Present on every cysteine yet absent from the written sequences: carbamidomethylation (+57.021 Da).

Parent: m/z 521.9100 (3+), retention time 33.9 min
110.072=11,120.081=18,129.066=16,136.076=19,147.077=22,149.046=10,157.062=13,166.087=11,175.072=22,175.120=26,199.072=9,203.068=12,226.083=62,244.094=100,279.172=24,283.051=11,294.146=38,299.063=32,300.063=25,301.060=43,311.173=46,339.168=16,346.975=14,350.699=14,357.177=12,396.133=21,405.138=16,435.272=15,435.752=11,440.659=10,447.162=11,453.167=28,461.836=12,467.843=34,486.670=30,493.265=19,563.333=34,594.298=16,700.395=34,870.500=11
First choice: SSSDSDDGLHQFLR (confidence 99%)
PTMs: none
Formula: C64H98N20O26
Theoretical neutral mass: 1562.6961 Da
Precursor mass error: +7.7 ppm
Bond coverage: 8 of 13
Species: Homo sapiens
Peak annotations: 244.094: b3-H2O+, 563.333: y4+, 700.395: y5+, 175.120: y1+, 175.072: b2+, 147.077: a2+, 493.265: y8++, 120.081: immonium F, 594.298: y10++, 435.272: y3+, 350.699: y5++, 157.062: b2-H2O+, 870.500: y7+, 110.072: immonium H, 435.752: y7++

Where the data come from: The sample comes from Homo sapiens. MS2 fragmentation method: HCD.